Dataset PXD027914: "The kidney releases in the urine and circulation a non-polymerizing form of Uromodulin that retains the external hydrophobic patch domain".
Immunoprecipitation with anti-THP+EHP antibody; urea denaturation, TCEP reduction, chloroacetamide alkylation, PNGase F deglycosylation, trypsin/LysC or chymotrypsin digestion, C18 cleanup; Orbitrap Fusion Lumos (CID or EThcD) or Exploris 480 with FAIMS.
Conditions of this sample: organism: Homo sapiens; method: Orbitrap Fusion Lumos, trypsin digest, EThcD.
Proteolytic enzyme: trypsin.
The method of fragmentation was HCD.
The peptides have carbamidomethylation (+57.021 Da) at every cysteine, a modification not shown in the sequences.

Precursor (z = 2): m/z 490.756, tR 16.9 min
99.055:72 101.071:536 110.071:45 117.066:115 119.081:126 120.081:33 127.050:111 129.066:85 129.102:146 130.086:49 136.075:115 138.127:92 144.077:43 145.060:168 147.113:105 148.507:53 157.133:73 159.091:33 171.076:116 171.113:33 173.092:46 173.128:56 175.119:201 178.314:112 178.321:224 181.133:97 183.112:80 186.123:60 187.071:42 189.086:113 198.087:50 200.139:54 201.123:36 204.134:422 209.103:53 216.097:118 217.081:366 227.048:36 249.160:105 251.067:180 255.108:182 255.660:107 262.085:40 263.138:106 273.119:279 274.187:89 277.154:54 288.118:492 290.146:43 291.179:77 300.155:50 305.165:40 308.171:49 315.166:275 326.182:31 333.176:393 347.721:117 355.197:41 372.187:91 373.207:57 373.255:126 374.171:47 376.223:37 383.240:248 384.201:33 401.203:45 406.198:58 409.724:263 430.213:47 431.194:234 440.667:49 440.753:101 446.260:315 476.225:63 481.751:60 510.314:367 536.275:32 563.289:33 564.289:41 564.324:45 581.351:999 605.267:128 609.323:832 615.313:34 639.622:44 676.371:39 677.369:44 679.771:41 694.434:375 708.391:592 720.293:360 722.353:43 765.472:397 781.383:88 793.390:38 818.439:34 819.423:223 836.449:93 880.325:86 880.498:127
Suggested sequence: GSQVYIEGK
Confidence: firm, 99%
Calculated mass: 979.4975 Da
Observed mass: 979.497 Da
Peak assignments: 147.113 y1; 204.134 y2; 333.176 y3; 446.260 y4; 609.323 y5; 305.165 y5^2+; 708.391 y6; 836.449 y7; 145.060 b2; 273.119 b3; 372.187 b4; 129.102 y1-H2O; 130.086 y1-NH3; 186.123 y2-H2O; 315.166 y3-H2O; 818.439 y7-H2O; 819.423 y7-NH3; 409.724 y7-H2O^2+; 127.050 b2-H2O; 255.108 b3-H2O; 117.066 a2; 481.751 prec-H2O^2+; 300.155 internal IEG; 376.223 internal VYI; 406.198 internal YIE; 101.071 immonium Q; 136.075 immonium Y